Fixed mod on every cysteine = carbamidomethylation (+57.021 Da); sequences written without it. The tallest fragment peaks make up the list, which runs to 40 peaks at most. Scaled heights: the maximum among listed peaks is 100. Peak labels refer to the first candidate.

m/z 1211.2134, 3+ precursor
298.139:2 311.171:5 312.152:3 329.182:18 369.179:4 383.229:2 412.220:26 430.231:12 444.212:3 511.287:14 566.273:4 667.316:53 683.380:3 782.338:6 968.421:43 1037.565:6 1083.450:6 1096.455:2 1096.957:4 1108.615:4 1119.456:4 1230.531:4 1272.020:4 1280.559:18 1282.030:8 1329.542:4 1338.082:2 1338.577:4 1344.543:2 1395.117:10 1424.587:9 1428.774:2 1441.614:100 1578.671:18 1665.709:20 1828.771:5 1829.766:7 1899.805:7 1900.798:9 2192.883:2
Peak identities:
y4 566.27
y5 667.32
y6 782.34
y7 968.42
y8 1083.45
y9 1230.53
y11 1441.61
y12 1578.67
y13 1665.71
y14 1828.77
y15 1899.81
y17++ 1096.46
y21++ 1280.56
b3 329.18
b4 430.23
y11-NH3 1424.59
y21-NH3++ 1272.02
y22-NH3++ 1329.54
b3-H2O 311.17
b3-NH3 312.15
b4-H2O 412.22
b5-H2O 511.29
int. DGPV 369.18
int. QTVD 444.21
y17++ isotope 1096.96
y14 isotope 1829.77
y15 isotope 1900.80
Suggested sequence: SIQTVDSIIDGPVDYEAYSHPNFDWDTYNNR
Reliability: 99%
Competing matches: n/a
Elemental formula: C161H227N41O56 | Calculated monoisotopic mass: 3630.6175 Da | Precursor error: +0.2 ppm | Backbone bonds with an ion: 15 of 30 | Measured neutral mass: 3630.618 Da | Order taken from the database: S1-Q3, V5-D10, G11-D14, Y15-E16, P21-N22, Y28-R31

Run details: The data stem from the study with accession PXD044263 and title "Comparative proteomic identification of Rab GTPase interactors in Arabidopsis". The sample was taken from Arabidopsis thaliana. Recorded for this sample: strain: Col-0; material: roots; treatment: naphthyl acetic acid; dose: 5 µM; time: 3 days after treatment (17 days growth); medium: 0.3x Murashige and Skoog, 1% sucrose, liquid; extract: anti-GFP co-immunoprecipitation of crosslinked microsomes. The digest was prepared with trypsin. Instrument for these spectra: Q Exactive.